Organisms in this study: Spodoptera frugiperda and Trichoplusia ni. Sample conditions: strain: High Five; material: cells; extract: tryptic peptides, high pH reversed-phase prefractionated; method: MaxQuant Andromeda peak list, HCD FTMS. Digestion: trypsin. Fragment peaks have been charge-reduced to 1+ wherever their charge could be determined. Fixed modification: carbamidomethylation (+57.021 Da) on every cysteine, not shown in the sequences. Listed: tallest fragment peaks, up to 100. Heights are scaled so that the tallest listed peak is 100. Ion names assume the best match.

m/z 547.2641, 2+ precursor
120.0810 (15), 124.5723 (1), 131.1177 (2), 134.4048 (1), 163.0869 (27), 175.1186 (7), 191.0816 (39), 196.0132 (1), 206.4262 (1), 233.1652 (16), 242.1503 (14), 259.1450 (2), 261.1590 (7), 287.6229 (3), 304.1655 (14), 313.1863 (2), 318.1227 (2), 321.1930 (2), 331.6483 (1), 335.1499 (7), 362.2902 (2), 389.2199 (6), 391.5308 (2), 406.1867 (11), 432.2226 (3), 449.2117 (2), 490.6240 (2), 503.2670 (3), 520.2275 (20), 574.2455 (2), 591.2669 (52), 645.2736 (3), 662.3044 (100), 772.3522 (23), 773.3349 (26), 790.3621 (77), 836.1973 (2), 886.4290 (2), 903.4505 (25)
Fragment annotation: y(1) +R = 175.12, y(2) +C = 335.15, y(3) +A = 406.19, y(4) +N = 520.23, y(5) +A = 591.27, y(6) +A = 662.30, y(7) +Q = 790.36, y(8) +L = 903.45, b(1) +(+43.01)-F = 191.08, b(2) +L = 304.17, b(3) +Q = 432.22, y(2)-NH3 = 318.12, y(5)-NH3 = 574.25, y(5)-NH3^2 = 287.62, y(6)-NH3 = 645.27, y(7)-NH3 = 773.33, a(1) = 163.09, internal LQ = 242.15, internal LQA = 313.19, immonium F = 120.08
Leading candidate: (+43.01)-FLQAANACR, probability 0.90
PTMs: carbamylation on the N-terminus; Precursor mass error: +0.2 ppm